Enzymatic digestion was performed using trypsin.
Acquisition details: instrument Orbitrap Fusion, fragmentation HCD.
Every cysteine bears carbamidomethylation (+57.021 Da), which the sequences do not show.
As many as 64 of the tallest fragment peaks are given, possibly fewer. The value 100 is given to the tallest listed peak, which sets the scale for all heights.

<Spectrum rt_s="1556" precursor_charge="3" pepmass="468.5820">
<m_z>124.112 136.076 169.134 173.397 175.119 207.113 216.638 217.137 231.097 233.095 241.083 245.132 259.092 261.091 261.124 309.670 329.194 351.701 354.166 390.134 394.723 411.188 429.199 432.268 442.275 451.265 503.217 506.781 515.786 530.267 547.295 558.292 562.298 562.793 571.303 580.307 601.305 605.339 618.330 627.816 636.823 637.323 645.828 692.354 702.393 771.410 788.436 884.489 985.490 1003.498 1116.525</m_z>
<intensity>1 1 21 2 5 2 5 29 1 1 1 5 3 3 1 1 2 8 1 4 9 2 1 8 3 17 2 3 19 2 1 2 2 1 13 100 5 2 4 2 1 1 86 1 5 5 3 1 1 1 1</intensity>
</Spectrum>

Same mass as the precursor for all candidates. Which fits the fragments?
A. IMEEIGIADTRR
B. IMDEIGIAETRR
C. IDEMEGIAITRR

A fits best. In terms of matched b and y ions, the counts are 14 for A, 6 for B and 4 for C.

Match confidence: 99%
Marked peaks: y10^2+ 580.307, y11^2+ 645.828, a2 217.137, y9^2+ 515.786, y8^2+ 451.265, y10-H2O^2+ 571.303, y7^2+ 394.723, y3 432.268, y7-NH3 771.410, b2 245.132, y5-NH3 601.305, y1 175.119, y3^2+ 216.638, int MEE 390.134, y5 618.330, int ME 261.091, int EE 259.092, y7 788.436, y9-H2O^2+ 506.781, b4 503.217, y4-NH3 530.267, y11-H2O^2+ 13C 637.323, y11-H2O^2+ 636.823, y8-NH3 884.489, y5^2+ 309.670, int EE-H2O 241.083, y4 547.295, int ME-CO 233.095, int EEIG 429.199, int EE-CO 231.097